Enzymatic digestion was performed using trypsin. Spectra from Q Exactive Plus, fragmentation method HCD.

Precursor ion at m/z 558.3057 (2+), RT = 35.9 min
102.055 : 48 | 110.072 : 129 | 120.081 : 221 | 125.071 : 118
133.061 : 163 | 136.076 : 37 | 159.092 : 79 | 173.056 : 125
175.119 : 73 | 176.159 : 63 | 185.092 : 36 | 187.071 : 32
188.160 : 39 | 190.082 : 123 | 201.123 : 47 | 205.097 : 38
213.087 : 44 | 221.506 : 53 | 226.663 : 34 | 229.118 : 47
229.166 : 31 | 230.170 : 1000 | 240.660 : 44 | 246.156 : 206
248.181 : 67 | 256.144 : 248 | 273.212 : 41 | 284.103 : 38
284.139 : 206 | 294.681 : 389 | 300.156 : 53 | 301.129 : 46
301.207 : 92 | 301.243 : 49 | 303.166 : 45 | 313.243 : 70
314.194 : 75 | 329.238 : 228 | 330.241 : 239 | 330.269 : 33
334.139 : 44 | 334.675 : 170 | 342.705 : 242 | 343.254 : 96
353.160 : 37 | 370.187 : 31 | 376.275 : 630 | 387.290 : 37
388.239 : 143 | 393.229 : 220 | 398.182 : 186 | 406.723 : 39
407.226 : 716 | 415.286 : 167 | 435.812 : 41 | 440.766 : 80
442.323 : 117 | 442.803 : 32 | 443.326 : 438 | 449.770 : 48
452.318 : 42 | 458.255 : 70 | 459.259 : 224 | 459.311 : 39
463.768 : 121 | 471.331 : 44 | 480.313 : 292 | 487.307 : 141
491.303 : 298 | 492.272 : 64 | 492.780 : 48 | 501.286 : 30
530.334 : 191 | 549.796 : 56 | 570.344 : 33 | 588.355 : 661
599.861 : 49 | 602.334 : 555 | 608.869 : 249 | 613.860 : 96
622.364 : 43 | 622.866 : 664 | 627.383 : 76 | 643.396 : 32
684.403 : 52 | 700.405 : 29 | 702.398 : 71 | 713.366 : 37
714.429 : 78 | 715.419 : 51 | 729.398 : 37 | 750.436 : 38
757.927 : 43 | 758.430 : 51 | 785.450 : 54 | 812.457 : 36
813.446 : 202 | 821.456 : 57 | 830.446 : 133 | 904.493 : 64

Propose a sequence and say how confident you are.
(tmt)-LHFGELGN [99%]

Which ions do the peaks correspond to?
immonium E	102.06
immonium H	110.07
immonium F	120.08
y(1)	133.06
y(2)-NH3	173.06
y(2)	190.08
intact tag	230.17
internal GEL	300.16
y(3)	303.17
internal FGE	334.14
b(4)^2	342.71
b(1)	343.25
b(5)^2	407.23
a(2)	452.32
b(6)^2	463.77
b(2)	480.31
prec-NH3^2	549.80
b(3)	627.38
b(4)	684.40
a(5)	785.45
b(5)	813.45

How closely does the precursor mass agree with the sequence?
The mass error is -0.5 ppm, as the calculated m/z is 558.3060.

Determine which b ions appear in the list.
b1, b2, b3, b4, b5 and b6.

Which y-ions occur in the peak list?
y1, y2 and y3.

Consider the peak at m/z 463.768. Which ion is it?
The ion observed at m/z 463.768 is b(6)^2. It represents the first 6 residues (LHFGEL), charge 2+.